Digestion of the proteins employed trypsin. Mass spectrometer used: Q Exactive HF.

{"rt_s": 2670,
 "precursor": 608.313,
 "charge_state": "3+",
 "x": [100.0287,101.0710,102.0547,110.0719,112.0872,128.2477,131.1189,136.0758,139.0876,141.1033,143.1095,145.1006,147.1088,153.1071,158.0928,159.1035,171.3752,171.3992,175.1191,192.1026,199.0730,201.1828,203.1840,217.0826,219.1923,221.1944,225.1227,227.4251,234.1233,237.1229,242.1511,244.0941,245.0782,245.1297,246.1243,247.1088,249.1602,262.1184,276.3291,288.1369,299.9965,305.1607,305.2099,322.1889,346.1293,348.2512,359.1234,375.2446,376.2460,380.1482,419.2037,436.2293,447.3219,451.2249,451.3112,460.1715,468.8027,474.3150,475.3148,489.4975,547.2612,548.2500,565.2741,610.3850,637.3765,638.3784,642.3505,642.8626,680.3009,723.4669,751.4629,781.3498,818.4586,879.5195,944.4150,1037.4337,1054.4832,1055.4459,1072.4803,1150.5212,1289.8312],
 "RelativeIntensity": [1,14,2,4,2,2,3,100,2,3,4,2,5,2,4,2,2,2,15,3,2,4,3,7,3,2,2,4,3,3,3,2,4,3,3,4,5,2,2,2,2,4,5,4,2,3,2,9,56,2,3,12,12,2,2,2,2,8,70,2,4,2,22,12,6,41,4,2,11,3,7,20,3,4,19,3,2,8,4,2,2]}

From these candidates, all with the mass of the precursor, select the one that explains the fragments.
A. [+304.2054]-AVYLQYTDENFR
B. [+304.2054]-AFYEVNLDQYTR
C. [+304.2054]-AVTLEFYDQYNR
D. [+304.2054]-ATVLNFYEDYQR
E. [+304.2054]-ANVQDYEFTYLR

Answer A: [+304.2054]-AVYLQYTDENFR. Matching the b and y ions to the spectrum gives 13 for A, 2 for B, 3 for C, 2 for D and 2 for E.

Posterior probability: 99%
Peak annotations: [(101.0710, "immonium Q"), (102.0547, "immonium E"), (112.0872, "immonium R-NH3"), (136.0758, "immonium Y"), (158.0928, "y1-NH3+"), (175.1191, "y1+"), (199.0730, "int. TD-H2O"), (217.0826, "int. TD"), (234.1233, "int. NF-CO"), (242.1511, "int. LQ"), (244.0941, "int. EN"), (245.0782, "int. DE"), (262.1184, "int. NF"), (305.1607, "y2-NH3+"), (322.1889, "y2+"), (348.2512, "a1+"), (376.2460, "b1+"), (380.1482, "int. YTD"), (419.2037, "y3-NH3+"), (436.2293, "y3+"), (447.3219, "a2+"), (460.1715, "int. TDEN"), (475.3148, "b2+"), (547.2612, "y4-H2O+"), (548.2500, "y4-NH3+"), (565.2741, "y4+"), (610.3850, "a3+"), (638.3784, "b3+"), (680.3009, "y5+"), (723.4669, "a4+"), (751.4629, "b4+"), (781.3498, "y6+"), (879.5195, "b5+"), (944.4150, "y7+"), (1055.4459, "y8-NH3+"), (1072.4803, "y8+")]